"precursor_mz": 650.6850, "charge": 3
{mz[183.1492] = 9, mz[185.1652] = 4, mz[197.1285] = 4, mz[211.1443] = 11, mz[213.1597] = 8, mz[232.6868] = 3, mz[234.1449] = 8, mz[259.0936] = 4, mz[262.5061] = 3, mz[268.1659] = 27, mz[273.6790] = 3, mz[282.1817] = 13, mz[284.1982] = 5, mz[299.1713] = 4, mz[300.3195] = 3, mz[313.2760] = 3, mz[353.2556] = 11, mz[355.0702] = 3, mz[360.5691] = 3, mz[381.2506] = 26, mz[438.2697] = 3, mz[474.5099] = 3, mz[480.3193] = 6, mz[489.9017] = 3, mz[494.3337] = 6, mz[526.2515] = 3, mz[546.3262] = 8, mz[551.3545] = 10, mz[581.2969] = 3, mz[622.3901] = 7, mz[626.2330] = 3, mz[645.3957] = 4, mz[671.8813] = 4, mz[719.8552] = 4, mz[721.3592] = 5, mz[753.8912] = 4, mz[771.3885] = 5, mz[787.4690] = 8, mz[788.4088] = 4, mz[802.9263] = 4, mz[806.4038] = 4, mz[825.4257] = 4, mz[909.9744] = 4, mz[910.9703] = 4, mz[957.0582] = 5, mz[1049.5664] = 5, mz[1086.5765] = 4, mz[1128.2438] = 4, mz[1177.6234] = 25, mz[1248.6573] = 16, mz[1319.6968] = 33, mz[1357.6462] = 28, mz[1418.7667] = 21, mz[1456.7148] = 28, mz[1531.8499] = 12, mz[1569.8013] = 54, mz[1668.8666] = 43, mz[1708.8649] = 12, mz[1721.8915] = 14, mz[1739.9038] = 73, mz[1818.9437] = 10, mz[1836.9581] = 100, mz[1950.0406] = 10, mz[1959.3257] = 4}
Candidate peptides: no confident match
Neutral mass: 1949.033 Da

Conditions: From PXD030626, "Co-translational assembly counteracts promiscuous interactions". The sample derives from Saccharomyces cerevisiae. Sample conditions: material: affinity pull-down eluate. Digest: trypsin. The mass spectrometer was Orbitrap Fusion Lumos. Note that fragments of known charge are reported as if singly charged.